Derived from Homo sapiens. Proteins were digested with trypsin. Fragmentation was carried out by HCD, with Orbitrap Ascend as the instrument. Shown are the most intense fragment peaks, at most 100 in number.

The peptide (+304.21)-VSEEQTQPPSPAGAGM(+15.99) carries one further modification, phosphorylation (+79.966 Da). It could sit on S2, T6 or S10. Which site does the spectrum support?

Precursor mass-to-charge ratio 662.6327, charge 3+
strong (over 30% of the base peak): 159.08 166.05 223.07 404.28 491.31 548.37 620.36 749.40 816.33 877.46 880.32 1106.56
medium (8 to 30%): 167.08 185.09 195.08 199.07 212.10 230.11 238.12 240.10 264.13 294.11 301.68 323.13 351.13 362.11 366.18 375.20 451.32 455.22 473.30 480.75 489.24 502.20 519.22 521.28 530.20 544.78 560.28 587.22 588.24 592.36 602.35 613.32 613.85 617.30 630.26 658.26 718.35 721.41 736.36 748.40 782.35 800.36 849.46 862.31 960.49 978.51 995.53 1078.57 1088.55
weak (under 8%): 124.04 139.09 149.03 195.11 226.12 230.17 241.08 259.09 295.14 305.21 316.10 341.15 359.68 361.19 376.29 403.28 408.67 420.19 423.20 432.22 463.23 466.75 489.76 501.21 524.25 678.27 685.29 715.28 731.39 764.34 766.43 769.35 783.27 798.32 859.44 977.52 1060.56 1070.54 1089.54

The site turns out to be S10: (+304.21)-VSEEQTQPPS(+79.97)PAGAGM(+15.99). With the modification on S10 there is a fit to y9 at 880.32, b6 at 978.51 and b7 at 1106.56; with it on T6 there is not. The evidence from b3 at 620.36, b4 at 749.40 and b5 at 877.46 fits S10 and not S2.

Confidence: 99%
Matched peaks:
m/z 166.05: y1
m/z 223.07: y2
m/z 294.11: y3
m/z 351.13: y4
m/z 519.22: y6
m/z 783.27: y8
m/z 880.32: y9
m/z 404.28: b1
m/z 491.31: b2
m/z 620.36: b3
m/z 749.40: b4
m/z 877.46: b5
m/z 978.51: b6
m/z 1106.56: b7
m/z 159.08: y2-CH4SO
m/z 230.11: y3-CH4SO
m/z 455.22: y6-CH4SO
m/z 588.24: y7-H3PO4
m/z 685.29: y8-H3PO4
m/z 782.35: y9-H3PO4
m/z 816.33: y9-CH4SO
m/z 862.31: y9-H2O
m/z 473.30: b2-H2O
m/z 602.35: b3-H2O
m/z 731.39: b4-H2O
m/z 859.44: b5-H2O
m/z 960.49: b6-H2O
m/z 1088.55: b7-H2O
m/z 1089.54: b7-NH3
m/z 376.29: a1
m/z 592.36: a3
m/z 721.41: a4
m/z 849.46: a5
m/z 1078.57: a7
m/z 195.11: internal PP
m/z 226.12: internal QP
m/z 241.08: internal EE-H2O
m/z 259.09: internal EE
m/z 362.11: internal PPS(+79.97)
m/z 530.20: internal PPS(+79.97)PA
m/z 587.22: internal PPS(+79.97)PAG
m/z 305.21: intact tag